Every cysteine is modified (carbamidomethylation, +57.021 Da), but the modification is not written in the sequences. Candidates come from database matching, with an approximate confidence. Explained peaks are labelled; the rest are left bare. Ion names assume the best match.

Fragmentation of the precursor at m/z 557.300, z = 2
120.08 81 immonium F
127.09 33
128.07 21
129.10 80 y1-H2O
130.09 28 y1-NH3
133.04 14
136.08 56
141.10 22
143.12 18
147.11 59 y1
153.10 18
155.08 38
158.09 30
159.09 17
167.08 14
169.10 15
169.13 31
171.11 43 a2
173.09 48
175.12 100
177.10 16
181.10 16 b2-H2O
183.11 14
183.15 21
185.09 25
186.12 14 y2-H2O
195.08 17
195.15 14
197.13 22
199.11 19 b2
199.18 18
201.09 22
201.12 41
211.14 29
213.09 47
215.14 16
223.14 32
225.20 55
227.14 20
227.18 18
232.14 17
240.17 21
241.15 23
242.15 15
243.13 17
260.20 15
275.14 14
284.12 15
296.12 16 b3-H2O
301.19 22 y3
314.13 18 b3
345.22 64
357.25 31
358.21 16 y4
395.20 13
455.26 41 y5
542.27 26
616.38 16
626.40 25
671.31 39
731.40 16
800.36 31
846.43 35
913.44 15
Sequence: [+26.0157]-ATDFVVPGPGK (confidence 0.80); else anything else (confidence 0.20)
Neutral mass: 1112.585 Da

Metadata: The sample under study is from Homo sapiens. Sample details: strain: OCI-AML5; material: cells. Cleavage enzyme: trypsin. Measured on Q Exactive HF (HCD).